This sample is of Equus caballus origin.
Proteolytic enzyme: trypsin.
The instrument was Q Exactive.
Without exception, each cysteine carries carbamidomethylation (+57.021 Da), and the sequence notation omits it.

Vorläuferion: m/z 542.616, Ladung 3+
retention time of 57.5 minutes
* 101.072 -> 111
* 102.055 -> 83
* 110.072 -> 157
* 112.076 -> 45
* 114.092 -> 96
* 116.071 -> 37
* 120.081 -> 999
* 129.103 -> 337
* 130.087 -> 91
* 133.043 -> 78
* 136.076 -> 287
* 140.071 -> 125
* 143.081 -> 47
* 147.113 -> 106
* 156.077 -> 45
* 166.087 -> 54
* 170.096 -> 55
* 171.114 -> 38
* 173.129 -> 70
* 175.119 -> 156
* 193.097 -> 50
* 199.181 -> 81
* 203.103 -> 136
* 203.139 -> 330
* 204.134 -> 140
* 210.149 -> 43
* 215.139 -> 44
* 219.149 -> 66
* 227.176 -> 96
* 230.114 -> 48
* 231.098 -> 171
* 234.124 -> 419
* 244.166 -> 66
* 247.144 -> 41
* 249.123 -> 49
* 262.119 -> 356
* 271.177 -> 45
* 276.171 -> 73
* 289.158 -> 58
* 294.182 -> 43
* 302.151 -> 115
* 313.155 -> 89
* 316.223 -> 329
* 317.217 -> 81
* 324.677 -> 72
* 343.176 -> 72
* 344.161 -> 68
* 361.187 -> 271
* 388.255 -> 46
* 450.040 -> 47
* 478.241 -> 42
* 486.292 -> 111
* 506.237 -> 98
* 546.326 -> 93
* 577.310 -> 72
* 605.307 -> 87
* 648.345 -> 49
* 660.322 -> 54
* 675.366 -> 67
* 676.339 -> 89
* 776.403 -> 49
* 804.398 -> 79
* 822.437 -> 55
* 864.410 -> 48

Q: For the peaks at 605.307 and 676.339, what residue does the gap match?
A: The gap is 71.032, which matches alanine (A), residue mass 71.037.

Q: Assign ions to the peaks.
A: 101.072 Q immonium, 102.055 E immonium, 120.081 F immonium, 129.103 y_1-H2O, 130.087 y_1-NH3, 136.076 Y immonium, 147.113 y_1, 204.134 y_2, 230.114 int(ASA), 317.217 y_3, 343.176 b_3, 388.255 y_4, 478.241 a_4, 506.237 b_4, 546.326 y_6, 577.310 a_5, 605.307 b_5, 648.345 a_6, 675.366 y_7, 676.339 b_6, 776.403 y_14-NH3++, 804.398 b_7, 822.437 y_8

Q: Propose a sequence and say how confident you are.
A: GREYVAQFEASALGK
Confidence: 99%

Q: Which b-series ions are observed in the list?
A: b3, b4, b5, b6 and b7.

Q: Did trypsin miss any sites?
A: Missed cleavages: 1; C-terminal to R2.